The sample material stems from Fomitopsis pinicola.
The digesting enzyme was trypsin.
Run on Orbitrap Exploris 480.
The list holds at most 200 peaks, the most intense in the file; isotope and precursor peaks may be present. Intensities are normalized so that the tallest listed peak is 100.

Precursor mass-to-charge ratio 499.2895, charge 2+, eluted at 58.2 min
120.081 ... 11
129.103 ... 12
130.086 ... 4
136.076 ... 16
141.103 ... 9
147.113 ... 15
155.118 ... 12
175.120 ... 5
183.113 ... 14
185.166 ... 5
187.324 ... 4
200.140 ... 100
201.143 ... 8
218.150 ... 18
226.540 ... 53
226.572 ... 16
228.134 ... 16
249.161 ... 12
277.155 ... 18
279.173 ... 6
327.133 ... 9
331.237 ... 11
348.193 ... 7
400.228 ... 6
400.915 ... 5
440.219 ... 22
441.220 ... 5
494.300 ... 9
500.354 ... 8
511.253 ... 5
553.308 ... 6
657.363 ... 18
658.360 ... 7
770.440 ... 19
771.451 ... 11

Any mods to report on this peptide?
No, nothing to report.

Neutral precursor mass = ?
Result 996.564 Da; calc: (m/z − 1.00728) × 2.

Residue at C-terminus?
K (lysine).

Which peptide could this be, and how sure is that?
NIIYYLAK
Posterior probability: 0.99

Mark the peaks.
147.113 -> y1 +K; 218.150 -> y2 +A; 331.237 -> y3 +L; 494.300 -> y4 +Y; 657.363 -> y5 +Y; 770.440 -> y6 +I; 228.134 -> b2 +NI; 129.103 -> y1-H2O; 130.086 -> y1-NH3; 200.140 -> a2; 249.161 -> internal IY-CO; 277.155 -> internal IY; 327.133 -> internal YY; 348.193 -> internal YLA; 440.219 -> internal IYY; 511.253 -> internal YYLA; 136.076 -> imm Y; 201.143 -> a2+i; 441.220 -> internal IYY+i

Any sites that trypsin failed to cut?
None were missed.

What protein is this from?
Uricase (DAEQUDRAFT_730926, A0A165MMI2, Daedalea quercina), residues 64 to 71 (shared; other genes: 1).

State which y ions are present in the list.
y1, y2, y3, y4, y5 and y6.